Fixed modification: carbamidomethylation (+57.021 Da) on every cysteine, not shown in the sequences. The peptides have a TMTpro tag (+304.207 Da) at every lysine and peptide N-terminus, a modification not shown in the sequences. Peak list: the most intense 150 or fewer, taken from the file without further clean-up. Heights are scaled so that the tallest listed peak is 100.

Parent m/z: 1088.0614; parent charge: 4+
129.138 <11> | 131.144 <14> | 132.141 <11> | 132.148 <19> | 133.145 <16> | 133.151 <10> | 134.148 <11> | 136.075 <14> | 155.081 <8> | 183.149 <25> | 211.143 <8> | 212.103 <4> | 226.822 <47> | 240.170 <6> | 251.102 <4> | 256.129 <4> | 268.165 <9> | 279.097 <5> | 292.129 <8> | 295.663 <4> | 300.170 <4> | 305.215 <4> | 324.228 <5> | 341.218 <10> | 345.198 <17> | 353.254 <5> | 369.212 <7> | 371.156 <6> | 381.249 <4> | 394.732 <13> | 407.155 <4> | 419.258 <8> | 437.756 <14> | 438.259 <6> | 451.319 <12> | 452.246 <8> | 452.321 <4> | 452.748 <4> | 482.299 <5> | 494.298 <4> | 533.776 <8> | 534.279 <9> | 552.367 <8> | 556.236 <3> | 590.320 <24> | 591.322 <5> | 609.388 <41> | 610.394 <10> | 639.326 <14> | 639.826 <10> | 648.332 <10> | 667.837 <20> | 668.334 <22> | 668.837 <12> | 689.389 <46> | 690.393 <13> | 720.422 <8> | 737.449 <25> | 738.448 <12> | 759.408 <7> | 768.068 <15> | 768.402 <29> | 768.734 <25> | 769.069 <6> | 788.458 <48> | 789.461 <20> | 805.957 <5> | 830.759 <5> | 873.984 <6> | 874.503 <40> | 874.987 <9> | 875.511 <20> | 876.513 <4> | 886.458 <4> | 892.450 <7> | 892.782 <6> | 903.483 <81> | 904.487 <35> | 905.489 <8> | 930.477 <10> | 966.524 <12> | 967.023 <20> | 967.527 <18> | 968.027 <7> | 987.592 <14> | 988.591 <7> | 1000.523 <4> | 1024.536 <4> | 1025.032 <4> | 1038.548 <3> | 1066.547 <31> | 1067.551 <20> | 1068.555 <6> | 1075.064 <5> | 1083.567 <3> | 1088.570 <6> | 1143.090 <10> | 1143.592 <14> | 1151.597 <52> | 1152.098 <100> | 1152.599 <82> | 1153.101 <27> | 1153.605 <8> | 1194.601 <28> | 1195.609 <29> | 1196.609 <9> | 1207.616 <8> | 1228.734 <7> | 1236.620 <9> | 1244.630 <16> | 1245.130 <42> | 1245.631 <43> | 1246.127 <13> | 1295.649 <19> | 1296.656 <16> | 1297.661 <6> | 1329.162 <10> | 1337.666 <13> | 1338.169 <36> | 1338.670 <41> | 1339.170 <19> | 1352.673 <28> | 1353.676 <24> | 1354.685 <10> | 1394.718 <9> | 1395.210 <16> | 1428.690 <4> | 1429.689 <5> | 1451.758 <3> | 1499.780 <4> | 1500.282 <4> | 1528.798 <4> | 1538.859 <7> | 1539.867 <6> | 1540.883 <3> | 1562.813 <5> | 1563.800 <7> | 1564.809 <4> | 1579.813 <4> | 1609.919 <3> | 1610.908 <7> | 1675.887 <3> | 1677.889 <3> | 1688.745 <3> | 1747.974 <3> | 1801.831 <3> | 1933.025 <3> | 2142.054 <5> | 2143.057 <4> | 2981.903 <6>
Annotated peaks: 451.32 (y(1)+); 552.37 (y(2)+); 609.39 (y(3)+); 737.45 (y(4)+); 874.50 (y(5)+); 437.76 (y(5)++); 987.59 (y(6)+); 494.30 (y(6)++); 1228.73 (y(8)+); 1538.86 (y(10)+); 873.98 (y(12)++); 966.52 (y(14)++); 1151.60 (y(18)++); 768.07 (y(18)+++); 1244.63 (y(20)++); 1337.67 (y(21)++); 419.26 (b(1)+); 590.32 (b(3)+); 689.39 (b(4)+); 788.46 (b(5)+); 903.48 (b(6)+); 1066.55 (b(7)+); 1194.60 (b(8)+); 1295.65 (b(9)+); 1352.67 (b(10)+); 1562.81 (b(12)+); 1675.89 (b(13)+); 720.42 (y(4)-NH3+); 1143.09 (y(18)-NH3++); 1207.62 (y(19)-NH3++); 1329.16 (y(21)-NH3++); 886.46 (b(6)-NH3+); 1038.55 (a(7)+); 1083.57 (parent-H2O++++); 155.08 (internal-GP); 183.15 (internal-PI-CO); 211.14 (internal-PI); 251.10 (internal-DY-CO); 256.13 (internal-TGP); 268.17 (internal-GPI); 279.10 (internal-DY); 292.13 (internal-YQ); 300.17 (internal-IW); 324.23 (internal-PII); 369.21 (internal-TGPI); 371.16 (internal-PGTN(deam)); 381.25 (internal-GPII); 407.16 (internal-DYQ); 556.24 (internal-PGTN(deam)GQ); 136.08 (Imm-Y); 305.22 (tag ion); 129.14 (reporter); 131.14 (reporter); 132.14 (reporter); 132.15 (reporter); 133.15 (reporter); 133.15 (reporter); 134.15 (reporter); 438.26 (y(5)++ M+1); 452.32 (y(1)+ M+1); 591.32 (b(3)+ M+1); 610.39 (y(3)+ M+1); 690.39 (b(4)+ M+1); 738.45 (y(4)+ M+1); 768.40 (y(18)+++ M+1); 768.73 (y(18)+++ M+2); 769.07 (y(18)+++ M+3); 789.46 (b(5)+ M+1); 875.51 (y(5)+ M+1); 876.51 (y(5)+ M+2); 904.49 (b(6)+ M+1); 905.49 (b(6)+ M+2); 967.02 (y(14)++ M+1); 967.53 (y(14)++ M+2); 968.03 (y(14)++ M+3); 988.59 (y(6)+ M+1); 1067.55 (b(7)+ M+1); 1068.56 (b(7)+ M+2); 1143.59 (y(18)-NH3++ M+1); 1152.10 (y(18)++ M+1); 1152.60 (y(18)++ M+2); 1153.10 (y(18)++ M+3); 1195.61 (b(8)+ M+1); 1196.61 (b(8)+ M+2); 1245.13 (y(20)++ M+1); 1245.63 (y(20)++ M+2); 1246.13 (y(20)++ M+3); 1296.66 (b(9)+ M+1); 1297.66 (b(9)+ M+2); 1338.17 (y(21)++ M+1); 1338.67 (y(21)++ M+2); 1339.17 (y(21)++ M+3); 1353.68 (b(10)+ M+1); 1354.69 (b(10)+ M+2); 1539.87 (y(10)+ M+1); 1540.88 (y(10)+ M+2)
Proposed peptide: NGNVVDYQTGPIIWGEPGTN(deam)GQHAFYQLIHQGTK
Reliability: 85%
Lower-ranked matches: NGNVVDYQTGPIIWGEPGTNGQ(deam)HAFYQLIHQGTK, 15%
Positional isomers that this scan does not fully resolve.
Elemental formula: C184[13C]14H296N48[15N]4O58; Calculated mass: 4348.2162 Da; Explained intensity: 80%; Observed mass: 4348.216 Da

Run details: Protease used: trypsin. Mass spectrometer used: Orbitrap Fusion Lumos.